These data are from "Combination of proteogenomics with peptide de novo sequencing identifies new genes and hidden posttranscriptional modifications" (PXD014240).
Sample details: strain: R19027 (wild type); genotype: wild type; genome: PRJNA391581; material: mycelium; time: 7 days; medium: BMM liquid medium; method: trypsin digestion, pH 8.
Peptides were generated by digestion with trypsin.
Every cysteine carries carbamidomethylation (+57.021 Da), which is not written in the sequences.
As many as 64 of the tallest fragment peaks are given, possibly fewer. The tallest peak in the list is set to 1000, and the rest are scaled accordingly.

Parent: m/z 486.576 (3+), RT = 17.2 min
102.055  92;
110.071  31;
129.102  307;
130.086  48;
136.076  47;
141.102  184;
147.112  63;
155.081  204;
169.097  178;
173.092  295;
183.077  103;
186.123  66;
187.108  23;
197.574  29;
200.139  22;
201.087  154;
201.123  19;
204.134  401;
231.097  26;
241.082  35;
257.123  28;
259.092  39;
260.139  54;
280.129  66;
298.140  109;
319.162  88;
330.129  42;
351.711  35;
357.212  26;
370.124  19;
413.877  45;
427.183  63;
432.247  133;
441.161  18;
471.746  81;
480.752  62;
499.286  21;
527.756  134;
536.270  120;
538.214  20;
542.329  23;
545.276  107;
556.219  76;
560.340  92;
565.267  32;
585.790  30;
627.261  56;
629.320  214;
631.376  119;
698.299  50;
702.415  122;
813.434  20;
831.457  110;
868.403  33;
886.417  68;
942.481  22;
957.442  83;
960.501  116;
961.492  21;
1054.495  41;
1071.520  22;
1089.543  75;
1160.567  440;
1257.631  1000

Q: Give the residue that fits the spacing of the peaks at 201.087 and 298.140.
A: The spacing of 97.053 matches proline (P), whose residue mass is 97.053.

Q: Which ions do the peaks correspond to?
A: 102.055 is a1 | 129.102 is y1-H2O | 130.086 is y1-NH3 | 141.102 is internal-AP-CO | 147.112 is y1 | 169.097 is internal-AP | 173.092 is a2 | 183.077 is b2-H2O | 186.123 is y2-H2O | 187.108 is y2-NH3 | 200.139 is internal-AK | 201.087 is b2 | 204.134 is y2 | 231.097 is internal-EE-CO | 241.082 is internal-EE-H2O | 259.092 is internal-EE | 280.129 is b3-H2O | 298.140 is b3 | 319.162 is y3 | 330.129 is internal-AEE | 351.711 is y7++ | 357.212 is internal-KID | 427.183 is internal-PAEE | 432.247 is y4 | 471.746 is y9-H2O++ | 480.752 is y9++ | 536.270 is y10-H2O++ | 542.329 is y5-H2O | 545.276 is y10++ | 560.340 is y5 | 627.261 is b6 | 629.320 is y12++ | 631.376 is y6 | 702.415 is y7 | 831.457 is y8 | 942.481 is y9-H2O | 960.501 is y9 | 1089.543 is y10 | 1257.631 is y12

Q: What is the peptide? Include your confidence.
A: EAPAEEEAAKIDGK [99%]

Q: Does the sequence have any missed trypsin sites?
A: Cleavage did not occur after K10; the total is 1.

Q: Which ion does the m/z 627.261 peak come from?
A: The signal at m/z 627.261 is annotated b6: the first 6 residues (EAPAEE), charge 1+.

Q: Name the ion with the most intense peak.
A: The peak at m/z 1257.631 belongs to y12, i.e. the last 12 residues (PAEEEAAKIDGK), charge 1+.

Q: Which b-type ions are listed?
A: b2, b3 and b6.